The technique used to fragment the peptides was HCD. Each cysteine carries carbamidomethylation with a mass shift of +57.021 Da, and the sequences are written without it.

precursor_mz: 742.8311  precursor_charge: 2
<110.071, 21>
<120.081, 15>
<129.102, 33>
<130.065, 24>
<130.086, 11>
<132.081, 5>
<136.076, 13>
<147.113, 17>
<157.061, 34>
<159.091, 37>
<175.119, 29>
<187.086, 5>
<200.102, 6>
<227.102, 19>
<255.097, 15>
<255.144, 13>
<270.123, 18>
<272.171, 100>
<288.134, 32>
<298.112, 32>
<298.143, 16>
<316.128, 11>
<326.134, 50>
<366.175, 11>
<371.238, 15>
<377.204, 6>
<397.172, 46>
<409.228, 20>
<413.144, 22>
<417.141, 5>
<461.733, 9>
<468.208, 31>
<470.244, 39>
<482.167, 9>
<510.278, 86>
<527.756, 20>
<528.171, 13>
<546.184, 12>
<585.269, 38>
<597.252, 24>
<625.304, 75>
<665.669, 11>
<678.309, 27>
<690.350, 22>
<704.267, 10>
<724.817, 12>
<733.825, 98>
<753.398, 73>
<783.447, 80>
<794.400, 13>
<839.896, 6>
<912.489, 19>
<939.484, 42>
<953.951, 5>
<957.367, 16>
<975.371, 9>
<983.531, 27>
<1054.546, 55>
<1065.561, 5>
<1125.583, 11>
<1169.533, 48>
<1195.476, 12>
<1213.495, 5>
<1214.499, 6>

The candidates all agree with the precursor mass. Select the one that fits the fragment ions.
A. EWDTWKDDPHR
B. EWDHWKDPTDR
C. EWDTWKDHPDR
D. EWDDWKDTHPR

D - EWDDWKDTHPR.

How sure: very high
Fragment ions:
mz,ion
110.071,immonium H
159.091,immonium W
175.119,y1
255.144,y2-NH3
272.171,y2
288.134,a2
316.128,b2
377.204,y6 2+
409.228,y3
413.144,b3-H2O
417.141,int(WDD)
461.733,y7-NH3 2+
470.244,y7 2+
510.278,y4
527.756,y8 2+
528.171,b4-H2O
546.184,b4
585.269,y9 2+
625.304,y5
678.309,y10 2+
733.825,parent-H2O 2+
753.398,y6
939.484,y7
957.367,b7-H2O
1169.533,y9
1195.476,b9-H2O
1213.495,b9
1214.499,b9 iso1